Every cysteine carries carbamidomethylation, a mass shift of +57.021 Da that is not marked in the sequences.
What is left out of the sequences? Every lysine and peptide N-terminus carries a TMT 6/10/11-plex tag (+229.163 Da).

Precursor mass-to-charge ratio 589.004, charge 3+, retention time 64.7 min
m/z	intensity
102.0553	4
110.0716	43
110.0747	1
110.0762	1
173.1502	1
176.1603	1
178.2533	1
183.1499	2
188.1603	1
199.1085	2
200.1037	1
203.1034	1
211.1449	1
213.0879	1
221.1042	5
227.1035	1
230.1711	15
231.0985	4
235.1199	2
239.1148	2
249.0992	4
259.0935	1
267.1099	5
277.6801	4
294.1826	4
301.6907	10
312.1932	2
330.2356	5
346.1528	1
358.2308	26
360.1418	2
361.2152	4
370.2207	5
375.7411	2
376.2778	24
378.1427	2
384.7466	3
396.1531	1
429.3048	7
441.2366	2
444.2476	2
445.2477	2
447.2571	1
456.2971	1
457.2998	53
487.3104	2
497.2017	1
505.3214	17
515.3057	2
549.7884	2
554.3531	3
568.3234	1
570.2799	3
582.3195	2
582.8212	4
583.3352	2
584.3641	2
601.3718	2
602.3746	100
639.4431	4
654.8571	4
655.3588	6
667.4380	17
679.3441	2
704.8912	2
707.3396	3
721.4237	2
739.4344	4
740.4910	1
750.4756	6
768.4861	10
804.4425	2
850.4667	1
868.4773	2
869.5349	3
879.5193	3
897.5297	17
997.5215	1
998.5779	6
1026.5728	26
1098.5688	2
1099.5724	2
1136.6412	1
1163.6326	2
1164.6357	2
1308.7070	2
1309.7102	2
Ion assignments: {"y1 +K": 376.28, "y2 +E": 505.32, "y3 +P": 602.37, "y3++": 301.69, "y4 +H": 739.43, "y4++": 370.22, "y5 +E": 868.48, "y6 +E": 997.52, "y7 +T": 1098.57, "y7++": 549.79, "y9 +PI": 1308.71, "y9++": 654.86, "b1 +Q": 358.23, "b2 +V": 457.30, "b3 +P": 554.35, "b4 +I": 667.44, "b5 +T": 768.49, "b6 +E": 897.53, "b7 +E": 1026.57, "b8 +H": 1163.63, "b8++": 582.32, "y2-H2O": 487.31, "y3-H2O": 584.36, "y4-H2O": 721.42, "y4-H2O++": 361.22, "y5-H2O": 850.47, "b5-H2O": 750.48, "b6-H2O": 879.52, "a1": 330.24, "a2": 429.30, "a4": 639.44, "a5": 740.49, "a6": 869.53, "a7": 998.58, "precursor-NH3+++": 583.34, "PI-CO internal": 183.15, "PE-CO internal": 199.11, "TE-CO internal": 203.10, "PI internal": 211.14, "TE-H2O internal": 213.09, "PE internal": 227.10, "TE internal": 231.10, "HP internal": 235.12, "EH-CO internal": 239.11, "EH-H2O internal": 249.10, "EE internal": 259.09, "EH internal": 267.11, "PIT-H2O internal": 294.18, "PIT internal": 312.19, "TEE internal": 360.14, "EEH-H2O internal": 378.14, "EEH internal": 396.15, "PITE internal": 441.24, "TEEH internal": 497.20, "PITEE internal": 570.28, "PITEEH internal": 707.34, "E immonium": 102.06, "H immonium": 110.07, "whole tag": 230.17, "y7 isotope": 1099.57, "b8 isotope": 1164.64, "y9 isotope": 1309.71}
Possible identities:
  QVPITEEHPEK, almost certain, 99%
Intensity explained: 90%
Backbone bonds with an ion: 10 of 10
Precursor neutral mass: 1763.990 Da
Residues whose order the peaks leave open: none

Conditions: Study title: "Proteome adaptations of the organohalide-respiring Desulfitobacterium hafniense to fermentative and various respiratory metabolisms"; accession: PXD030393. Taxonomy: Desulfitobacterium hafniense DCB-2. Experimental condition: strain: DCB-2; material: cells; extract: OFF-Gel peptide fraction; fraction: 03. Cleaved with trypsin. The instrument was Orbitrap Fusion Lumos, and the fragmentation method was HCD.